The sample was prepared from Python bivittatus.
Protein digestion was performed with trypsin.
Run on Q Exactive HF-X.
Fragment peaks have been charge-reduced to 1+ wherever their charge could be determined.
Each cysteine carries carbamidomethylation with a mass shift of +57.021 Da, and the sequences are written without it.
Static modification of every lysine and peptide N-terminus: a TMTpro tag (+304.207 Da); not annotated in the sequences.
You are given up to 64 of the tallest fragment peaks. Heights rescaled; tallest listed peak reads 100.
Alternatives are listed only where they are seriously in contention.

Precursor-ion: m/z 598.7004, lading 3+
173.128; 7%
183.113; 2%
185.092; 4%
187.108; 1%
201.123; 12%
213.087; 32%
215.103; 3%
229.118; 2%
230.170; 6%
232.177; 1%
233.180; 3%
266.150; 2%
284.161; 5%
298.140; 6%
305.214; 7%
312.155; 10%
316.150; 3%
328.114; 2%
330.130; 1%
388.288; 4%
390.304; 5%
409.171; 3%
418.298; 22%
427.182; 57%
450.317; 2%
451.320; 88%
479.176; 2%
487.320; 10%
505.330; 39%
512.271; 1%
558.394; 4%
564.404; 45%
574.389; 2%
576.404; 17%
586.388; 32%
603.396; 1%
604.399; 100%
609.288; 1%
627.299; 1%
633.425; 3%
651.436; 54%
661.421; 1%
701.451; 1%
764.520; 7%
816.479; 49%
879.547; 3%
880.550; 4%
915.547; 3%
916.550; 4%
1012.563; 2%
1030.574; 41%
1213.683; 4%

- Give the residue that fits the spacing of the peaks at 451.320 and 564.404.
  A residue mass of 113.084, that of leucine or isoleucine (L/I), matches the observed gap of 113.084.

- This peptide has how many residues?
  The peptide has 11 residues.

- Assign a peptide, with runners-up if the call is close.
  1. ISVPDVDLSLK, high

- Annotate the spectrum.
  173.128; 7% int LS-CO
183.113; 2% int LS-H2O
185.092; 4% int PD-CO
187.108; 1% int SV
201.123; 12% int LS
213.087; 32% int PD
215.103; 3% int DV
229.118; 2% int DL
230.170; 6% ?
232.177; 1% ?
233.180; 3% ?
266.150; 2% int SVP-H2O
284.161; 5% int SVP
298.140; 6% int DLS-H2O
305.214; 7% intact tag
312.155; 10% int VPD
316.150; 3% int DLS
328.114; 2% ?
330.130; 1% int DVD
388.288; 4% ?
390.304; 5% a1
409.171; 3% ?
418.298; 22% b1
427.182; 57% int PDVD
450.317; 2% ?
451.320; 88% y1
479.176; 2% ?
487.320; 10% b2-H2O
505.330; 39% b2
512.271; 1% ?
558.394; 4% ?
564.404; 45% y2
574.389; 2% ?
576.404; 17% a3
586.388; 32% b3-H2O
603.396; 1% ?
604.399; 100% b3
609.288; 1% ?
627.299; 1% int PDVDLS
633.425; 3% y3-H2O
651.436; 54% y3
661.421; 1% ?
701.451; 1% b4
764.520; 7% y4
816.479; 49% b5
879.547; 3% y5
880.550; 4% ?
915.547; 3% b6
916.550; 4% ?
1012.563; 2% b7-H2O
1030.574; 41% b7
1213.683; 4% ?

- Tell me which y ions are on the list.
  y1, y2, y3, y4 and y5.